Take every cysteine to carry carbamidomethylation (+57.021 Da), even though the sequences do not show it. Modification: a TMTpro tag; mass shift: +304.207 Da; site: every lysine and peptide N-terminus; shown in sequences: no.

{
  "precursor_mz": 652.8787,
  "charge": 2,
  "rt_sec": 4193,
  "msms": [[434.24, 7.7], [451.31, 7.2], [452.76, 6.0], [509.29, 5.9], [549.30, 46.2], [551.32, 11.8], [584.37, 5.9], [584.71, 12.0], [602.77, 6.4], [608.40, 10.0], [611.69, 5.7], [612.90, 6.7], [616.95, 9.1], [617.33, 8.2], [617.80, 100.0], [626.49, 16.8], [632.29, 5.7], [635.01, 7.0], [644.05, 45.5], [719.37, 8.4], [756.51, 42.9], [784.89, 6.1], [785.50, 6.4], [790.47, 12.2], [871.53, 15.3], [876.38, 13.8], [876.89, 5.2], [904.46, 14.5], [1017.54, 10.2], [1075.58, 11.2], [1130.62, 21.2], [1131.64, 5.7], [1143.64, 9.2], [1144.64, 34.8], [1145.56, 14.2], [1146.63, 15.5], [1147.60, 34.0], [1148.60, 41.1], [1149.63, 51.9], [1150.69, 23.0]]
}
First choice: EDVAANLLR
Match probability: 0.99
Mass error: +0.6 ppm
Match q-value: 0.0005
Source protein: Peptidase (KY5_1083, A0A291Q2Y9)
Protein's organism: Streptomyces formicae
Measured neutral mass: 1303.743 Da
Stretches of unproven order: V3-A4
Annotated peaks: b1 434.24; b2 549.30; prec-H2O++ 644.05; b4 719.37; y7 756.51; b5 790.47; y8 871.53; b6 904.46; b7 1017.54; b8 1130.62; b8 isotope 1131.64

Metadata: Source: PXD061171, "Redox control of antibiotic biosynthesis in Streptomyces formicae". Sample source (organism): Streptomyces formicae. Sample conditions: material: whole-cell biomass; medium: SFM agar; time: 5 days growth. The peptides result from digestion with trypsin. The peptide ions were fragmented by CID; the mass spectrometer was Orbitrap Eclipse. Low-resolution MS/MS; allow 0.5 m/z on fragment masses.